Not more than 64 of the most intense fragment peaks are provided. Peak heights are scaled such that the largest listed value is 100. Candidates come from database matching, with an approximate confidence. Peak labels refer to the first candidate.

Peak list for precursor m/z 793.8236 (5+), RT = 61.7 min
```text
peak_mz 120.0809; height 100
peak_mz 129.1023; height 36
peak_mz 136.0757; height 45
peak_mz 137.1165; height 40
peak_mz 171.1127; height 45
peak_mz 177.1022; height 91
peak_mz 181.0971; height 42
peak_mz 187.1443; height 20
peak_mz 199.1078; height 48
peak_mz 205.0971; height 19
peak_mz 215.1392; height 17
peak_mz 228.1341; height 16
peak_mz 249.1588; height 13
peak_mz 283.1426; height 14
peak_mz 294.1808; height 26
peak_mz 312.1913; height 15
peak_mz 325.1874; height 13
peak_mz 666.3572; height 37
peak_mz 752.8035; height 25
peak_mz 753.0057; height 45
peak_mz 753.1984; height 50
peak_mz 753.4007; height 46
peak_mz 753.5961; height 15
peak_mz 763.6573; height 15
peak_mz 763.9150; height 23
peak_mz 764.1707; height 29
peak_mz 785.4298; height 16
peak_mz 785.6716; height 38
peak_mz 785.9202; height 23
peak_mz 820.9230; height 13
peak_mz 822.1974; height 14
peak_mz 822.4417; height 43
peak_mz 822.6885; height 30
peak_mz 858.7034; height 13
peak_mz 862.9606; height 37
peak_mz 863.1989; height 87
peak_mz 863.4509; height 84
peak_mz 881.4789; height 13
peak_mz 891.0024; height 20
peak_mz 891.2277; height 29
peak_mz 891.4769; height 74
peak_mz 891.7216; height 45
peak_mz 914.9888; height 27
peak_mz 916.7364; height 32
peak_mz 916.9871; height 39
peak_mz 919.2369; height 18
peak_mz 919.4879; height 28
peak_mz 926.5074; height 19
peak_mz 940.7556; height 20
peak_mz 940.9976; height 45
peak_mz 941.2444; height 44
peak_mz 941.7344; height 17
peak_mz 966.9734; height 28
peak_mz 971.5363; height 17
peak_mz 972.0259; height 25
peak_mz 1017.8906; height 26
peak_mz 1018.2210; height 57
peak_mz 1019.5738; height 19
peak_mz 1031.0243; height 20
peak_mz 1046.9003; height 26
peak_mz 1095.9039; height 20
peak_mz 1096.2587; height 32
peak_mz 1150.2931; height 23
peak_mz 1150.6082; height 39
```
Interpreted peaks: y5 (666.3572), y7 +FI (926.5074), y12++ (763.9150), y14++ +GG (820.9230), y16++ +YE (966.9734), y17++ +K (1031.0243), y26+++ (1017.8906), y27+++ +S (1046.9003), y28+++ +F (1095.9039), y29+++ +Y (1150.2931), y32^5 +PTI (752.8035), b2 +GF (205.0971), a2 (177.1022), PAN internal (283.1426), PTI-H2O internal (294.1808), PTI internal (312.1913), LNP internal (325.1874), imm(F) (120.0809), imm(Y) (136.0757), y32^5 iso1 (753.0057), y26+++ iso1 (1018.2210)
Best match: GFPTIYFSPANKKLNPKKYEGGRELSDFISYLQR selected as M+1
Conf.: 85%
Formula: C184H279N47O51 | Share of listed intensity explained: 33% | Bond coverage: 11 of 33 | From protein: Protein disulfide-isomerase A3 (PDIA3, P30101) | Species: Homo sapiens | Observed mass: 3964.082 Da (M+1 peak)

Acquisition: Organism of origin: Homo sapiens. The sample: strain: MCF-7; material: cell lysate; method: SILAC, Q Exactive; silac pair: MCF-7 vs MCF-7 control. Digestion: trypsin. Fragmented by HCD.